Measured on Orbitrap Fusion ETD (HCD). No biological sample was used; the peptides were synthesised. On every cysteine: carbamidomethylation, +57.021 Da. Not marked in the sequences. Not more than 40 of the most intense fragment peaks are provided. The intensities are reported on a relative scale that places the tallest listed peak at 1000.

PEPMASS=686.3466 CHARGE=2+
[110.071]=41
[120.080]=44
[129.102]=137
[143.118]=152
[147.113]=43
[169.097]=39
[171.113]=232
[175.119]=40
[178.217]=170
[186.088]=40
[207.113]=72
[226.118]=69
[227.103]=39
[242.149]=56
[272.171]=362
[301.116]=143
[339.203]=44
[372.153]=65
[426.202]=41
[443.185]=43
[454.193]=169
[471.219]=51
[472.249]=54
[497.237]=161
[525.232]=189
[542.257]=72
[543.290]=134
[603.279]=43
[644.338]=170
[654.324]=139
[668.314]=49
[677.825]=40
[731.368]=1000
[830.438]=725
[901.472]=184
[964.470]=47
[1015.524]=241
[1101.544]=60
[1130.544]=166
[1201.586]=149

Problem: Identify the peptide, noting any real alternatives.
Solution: VAADNAVSTAAEPR, confident

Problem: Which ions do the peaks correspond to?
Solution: 175.119 y1 +R; 272.171 y2 +P; 472.249 y4 +AE; 543.290 y5 +A; 644.338 y6 +T; 731.368 y7 +S; 830.438 y8 +V; 901.472 y9 +A; 1015.524 y10 +N; 1130.544 y11 +D; 1201.586 y12 +A; 171.113 b2 +VA; 242.149 b3 +A; 471.219 b5 +DN; 542.257 b6 +A; 454.193 b5-NH3; 525.232 b6-NH3; 143.118 a2; 186.088 int NA; 227.103 int EP; 301.116 int ADN; 372.153 int AADN

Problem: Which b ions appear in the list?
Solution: b2, b3, b5 and b6.

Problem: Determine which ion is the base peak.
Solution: mz=731.368; ion=y7; description=the last 7 residues (STAAEPR), charge 1+